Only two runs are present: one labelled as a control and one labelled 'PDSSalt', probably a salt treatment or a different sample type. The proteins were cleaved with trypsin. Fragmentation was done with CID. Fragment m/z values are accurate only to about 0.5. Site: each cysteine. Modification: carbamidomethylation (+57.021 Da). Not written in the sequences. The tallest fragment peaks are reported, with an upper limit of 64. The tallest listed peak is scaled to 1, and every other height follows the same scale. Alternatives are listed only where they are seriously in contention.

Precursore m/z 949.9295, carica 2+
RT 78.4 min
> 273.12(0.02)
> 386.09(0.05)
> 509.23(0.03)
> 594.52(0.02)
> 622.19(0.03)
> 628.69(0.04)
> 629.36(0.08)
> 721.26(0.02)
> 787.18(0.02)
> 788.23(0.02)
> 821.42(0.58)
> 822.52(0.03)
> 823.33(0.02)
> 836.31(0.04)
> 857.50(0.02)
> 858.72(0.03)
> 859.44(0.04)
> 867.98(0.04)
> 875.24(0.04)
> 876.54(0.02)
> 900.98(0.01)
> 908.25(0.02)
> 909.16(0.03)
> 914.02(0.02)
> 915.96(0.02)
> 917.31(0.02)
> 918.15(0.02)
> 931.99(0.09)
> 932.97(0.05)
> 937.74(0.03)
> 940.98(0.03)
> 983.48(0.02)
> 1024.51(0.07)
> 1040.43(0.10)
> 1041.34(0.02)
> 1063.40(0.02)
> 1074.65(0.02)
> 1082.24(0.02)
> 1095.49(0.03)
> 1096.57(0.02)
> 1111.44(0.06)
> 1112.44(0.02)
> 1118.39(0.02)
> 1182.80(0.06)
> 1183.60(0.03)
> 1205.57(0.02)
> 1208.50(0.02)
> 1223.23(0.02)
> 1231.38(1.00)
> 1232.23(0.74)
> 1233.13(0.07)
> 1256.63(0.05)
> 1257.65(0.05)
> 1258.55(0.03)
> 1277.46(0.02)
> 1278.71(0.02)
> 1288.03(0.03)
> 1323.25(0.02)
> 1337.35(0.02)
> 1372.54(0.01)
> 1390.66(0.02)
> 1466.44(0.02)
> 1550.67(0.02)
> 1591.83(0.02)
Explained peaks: 509.23 is y4 | 622.19 is y5 +L | 721.26 is y6 +V | 836.31 is y7 +D | 1024.51 is y9 +GM | 1095.49 is y10 +A | 1208.50 is y11 +L | 1337.35 is y12 +E | 875.24 is b8 | 931.99 is b9 +G | 1063.40 is b10 +M | 1277.46 is b12 +DV | 1390.66 is b13 +L | 1550.67 is b14 +C | 857.50 is b8-H2O | 940.98 is prec-H2O++ | 932.97 is b9 M+1 | 1096.57 is y10 M+1
Sequences that fit: {"M[Oxidation]TAIEELAGMDVLCSDK": "strong"}
PTMs: oxidation on M1
Molecular formula: C77H131N19O30S3
Theoretical neutral mass: 1897.8471 Da
Bonds covered: 10 of 16
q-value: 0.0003